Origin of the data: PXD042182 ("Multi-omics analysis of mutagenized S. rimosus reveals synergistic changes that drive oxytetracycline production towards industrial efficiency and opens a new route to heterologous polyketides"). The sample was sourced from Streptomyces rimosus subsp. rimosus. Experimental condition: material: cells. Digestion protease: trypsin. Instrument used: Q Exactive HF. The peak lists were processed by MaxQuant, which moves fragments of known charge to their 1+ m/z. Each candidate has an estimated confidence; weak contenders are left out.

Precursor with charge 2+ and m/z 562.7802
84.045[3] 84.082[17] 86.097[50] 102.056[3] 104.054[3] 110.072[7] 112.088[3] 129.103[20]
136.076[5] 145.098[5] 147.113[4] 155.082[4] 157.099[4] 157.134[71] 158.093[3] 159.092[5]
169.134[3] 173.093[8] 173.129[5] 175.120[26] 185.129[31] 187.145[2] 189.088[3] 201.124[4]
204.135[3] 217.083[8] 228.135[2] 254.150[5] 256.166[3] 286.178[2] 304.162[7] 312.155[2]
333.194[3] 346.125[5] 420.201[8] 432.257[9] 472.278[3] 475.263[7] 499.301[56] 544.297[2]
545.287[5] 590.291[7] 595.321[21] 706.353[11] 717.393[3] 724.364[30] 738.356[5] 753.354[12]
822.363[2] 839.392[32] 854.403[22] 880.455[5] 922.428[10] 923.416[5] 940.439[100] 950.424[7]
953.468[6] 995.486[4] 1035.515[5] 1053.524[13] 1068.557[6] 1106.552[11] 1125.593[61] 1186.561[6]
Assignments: y1+ +R (175.120); y2+ +E (304.162); y3+ +K (432.257); y4+ +Y (595.321); y5+ +E (724.364); y6+ +D (839.392); y6++ (420.201); y7+ +T (940.439); y8+ +L (1053.524); b2+ +AL (185.129); b3+ +T (286.178); y1-NH3+ (158.093); y5-H2O+ (706.353); y6-NH3+ (822.363); y7-H2O+ (922.428); y7-NH3+ (923.416); y8-H2O+ (1035.515); a2+ (157.134); int TD-CO (189.088); int TD (217.083); int TDE (346.125); E-H2O immonium (84.045); K-NH3 immonium (84.082); L/I immonium (86.097); E immonium (102.056); R-NH3 immonium (112.088); Y immonium (136.076)
Assignment: ALTDEYKER, firm, 99%
Mods: none; Monoisotopic mass: 1123.5510 Da; Precursor error: -4.5 ppm; Explained intensity: 60%; Residues the ladder does not order: none